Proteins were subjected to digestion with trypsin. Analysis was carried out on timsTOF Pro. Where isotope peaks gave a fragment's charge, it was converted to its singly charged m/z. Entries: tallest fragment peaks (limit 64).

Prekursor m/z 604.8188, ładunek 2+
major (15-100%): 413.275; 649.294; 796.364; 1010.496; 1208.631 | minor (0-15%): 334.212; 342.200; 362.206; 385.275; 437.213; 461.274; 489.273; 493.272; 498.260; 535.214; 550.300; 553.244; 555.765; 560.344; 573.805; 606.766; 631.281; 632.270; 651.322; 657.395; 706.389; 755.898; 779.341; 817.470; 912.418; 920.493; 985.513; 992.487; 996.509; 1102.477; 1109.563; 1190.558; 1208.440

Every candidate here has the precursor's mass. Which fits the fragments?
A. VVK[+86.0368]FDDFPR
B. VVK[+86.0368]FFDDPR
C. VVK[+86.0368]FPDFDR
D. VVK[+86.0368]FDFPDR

Option C. Matched b and y ions: 6 for A, 6 for B, 8 for C and 6 for D.

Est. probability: 90%
Matched peaks: 1208.631 is precursor; 649.294 is y5; 1010.496 is y7; 796.364 is y6; 413.275 is b3; 560.344 is b4; 1109.563 is y8; 437.213 is y3; 362.206 is internal K[+86.0368]F; 632.270 is y5-NH3; 657.395 is b5; 461.274 is internal VK[+86.0368]F; 631.281 is y5-H2O; 779.341 is y6-NH3; 535.214 is y4-NH3; 334.212 is internal K[+86.0368]F-CO; 992.487 is y7-H2O